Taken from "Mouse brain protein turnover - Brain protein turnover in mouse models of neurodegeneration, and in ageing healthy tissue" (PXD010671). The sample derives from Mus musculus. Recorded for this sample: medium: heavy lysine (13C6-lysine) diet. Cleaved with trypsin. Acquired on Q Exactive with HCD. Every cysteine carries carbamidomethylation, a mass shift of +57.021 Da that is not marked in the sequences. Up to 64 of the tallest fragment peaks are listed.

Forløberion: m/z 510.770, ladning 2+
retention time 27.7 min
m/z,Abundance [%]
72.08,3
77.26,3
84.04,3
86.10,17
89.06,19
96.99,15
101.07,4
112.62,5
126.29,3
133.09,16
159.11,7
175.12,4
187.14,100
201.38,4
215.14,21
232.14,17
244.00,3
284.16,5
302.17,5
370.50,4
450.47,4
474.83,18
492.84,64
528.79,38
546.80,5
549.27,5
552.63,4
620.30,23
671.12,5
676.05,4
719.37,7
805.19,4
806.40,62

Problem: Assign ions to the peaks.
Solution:
175.12	y1
232.14	y2
549.27	y5
620.30	y6
719.37	y7
806.40	y8
215.14	b2
302.17	b3
284.16	b3-H2O
187.14	a2
72.08	Imm-V
86.10	Imm-L/I

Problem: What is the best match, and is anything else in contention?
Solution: TISVATTDGR
Match confidence: very strong, 99%
Other possibilities: n/a

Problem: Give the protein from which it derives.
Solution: Low-density lipoprotein receptor-related protein 8 (Lrp8, Q924X6), residues 553 to 562.

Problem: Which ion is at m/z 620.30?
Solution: The peak at m/z 620.30 belongs to y6, i.e. the last 6 residues (ATTDGR), charge 1+.

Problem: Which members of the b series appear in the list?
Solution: b2 and b3.

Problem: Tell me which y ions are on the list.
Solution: y1, y2, y5, y6, y7 and y8.